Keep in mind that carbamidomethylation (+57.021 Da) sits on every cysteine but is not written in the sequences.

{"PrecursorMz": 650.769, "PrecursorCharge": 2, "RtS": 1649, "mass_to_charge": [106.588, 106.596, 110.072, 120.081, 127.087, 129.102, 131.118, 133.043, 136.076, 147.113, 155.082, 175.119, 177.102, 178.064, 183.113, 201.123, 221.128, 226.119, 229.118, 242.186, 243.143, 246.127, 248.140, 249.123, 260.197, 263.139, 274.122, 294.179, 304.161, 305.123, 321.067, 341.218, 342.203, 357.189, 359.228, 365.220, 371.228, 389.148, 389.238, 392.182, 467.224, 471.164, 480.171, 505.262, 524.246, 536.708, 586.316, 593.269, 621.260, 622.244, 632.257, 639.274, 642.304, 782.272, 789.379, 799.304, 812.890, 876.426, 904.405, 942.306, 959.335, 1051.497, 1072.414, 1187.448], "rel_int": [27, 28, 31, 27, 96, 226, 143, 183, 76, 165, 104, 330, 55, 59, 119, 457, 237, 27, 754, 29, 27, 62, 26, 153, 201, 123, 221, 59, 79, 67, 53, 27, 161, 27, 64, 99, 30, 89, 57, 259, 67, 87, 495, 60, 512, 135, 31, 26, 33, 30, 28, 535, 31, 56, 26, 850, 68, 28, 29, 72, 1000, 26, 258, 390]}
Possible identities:
- IDICCN[+0.9840]GYER: 0.99
Mods: deamidation on N6
Molecular formula: C52H81N15O20S2
Source protein: EGF-like domain-containing protein (PSYICH_LOCUS12196, A0A9P0CZZ8)
Position in protein: 73-82
Order not shown by the fragments: none
Fragment ions: immonium C(cam) 133.04, immonium Y 136.08, y1+ 175.12, a2+ 201.12, b2+ 229.12, int IC-CO 246.13, int IC 274.12, y2+ 304.16, int CC 321.07, b3+ 342.20, int DIC 389.15, y3+ 467.22, y7-H2O++ 471.16, y7++ 480.17, y4+ 524.25, y8++ 536.71, y5-H2O+ 621.26, y5-NH3+ 622.24, y5+ 639.27, y6-NH3+ 782.27, y6+ 799.30, y7-NH3+ 942.31, y7+ 959.34, y8+ 1072.41, y9+ 1187.45

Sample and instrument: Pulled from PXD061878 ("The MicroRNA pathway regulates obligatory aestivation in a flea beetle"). Species of origin: Psylliodes chrysocephalus. The sample: material: whole body, adult females (pool of 4). Digestion: trypsin. Which instrument and fragmentation? Q Exactive and HCD.